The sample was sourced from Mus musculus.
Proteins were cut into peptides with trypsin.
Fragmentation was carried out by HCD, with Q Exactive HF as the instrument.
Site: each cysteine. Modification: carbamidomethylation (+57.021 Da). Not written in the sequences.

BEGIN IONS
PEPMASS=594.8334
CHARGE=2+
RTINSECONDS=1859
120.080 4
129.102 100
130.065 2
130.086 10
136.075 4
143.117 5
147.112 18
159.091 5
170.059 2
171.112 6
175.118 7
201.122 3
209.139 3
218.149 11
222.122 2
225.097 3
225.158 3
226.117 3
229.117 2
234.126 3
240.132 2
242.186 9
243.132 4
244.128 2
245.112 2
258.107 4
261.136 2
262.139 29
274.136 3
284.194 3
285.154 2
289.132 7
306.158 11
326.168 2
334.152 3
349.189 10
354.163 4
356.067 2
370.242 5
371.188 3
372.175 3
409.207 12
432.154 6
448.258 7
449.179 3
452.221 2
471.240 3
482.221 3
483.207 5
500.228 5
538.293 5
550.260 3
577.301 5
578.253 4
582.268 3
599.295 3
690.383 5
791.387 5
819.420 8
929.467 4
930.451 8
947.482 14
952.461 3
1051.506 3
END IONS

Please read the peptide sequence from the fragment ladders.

In neutral form, the 2+ precursor at m/z 594.8334 has a mass of 1187.652 Da.

The y-ion series, read from the C-terminus, with a start of 19.018 (water plus a proton):
y1 147.112: +128.094 = K
y2 218.149: +71.037 = A
y3 349.189: +131.040 = M
y4 448.258: +99.069 = V
y5 577.301: +129.043 = E
y6 690.383: +113.082 = L/I
y7 819.420: +129.037 = E
y8 947.482: +128.062 = Q
Final y -> MH+: 241.18 = a gap that may be K + L/I (this step gives no order)

b series, read from the N-terminus, beginning at a proton (1.007):
b2 242.186: +241.179 = a gap that may be K + L/I (this step gives no order)
b3 370.242: +128.056 = Q

Partial sequence: <241.179>QELEVMAK. Any L could be I.

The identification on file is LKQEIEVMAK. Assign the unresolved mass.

LK accounts for the 241.179 gap (calc. 241.179).
The peptide's calculated mass is 1187.658 Da.

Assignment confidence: 99%
Fragment annotation: 129.10 is y1-H2O, 147.11 is y1, 947.48 is y8, 218.15 is y2, 130.09 is y1-NH3, 349.19 is y3, 242.19 is b2, 930.45 is y8-NH3, 819.42 is y7, 448.26 is y4, 690.38 is y6, 538.29 is y9 2+, 577.30 is y5, 370.24 is b3, 929.47 is y8-H2O, 354.16 is EIE-H2O internal, 372.18 is EIE internal, 201.12 is y2-NH3, 371.19 is QEI internal, 225.16 is b2-NH3, 471.24 is EIEV internal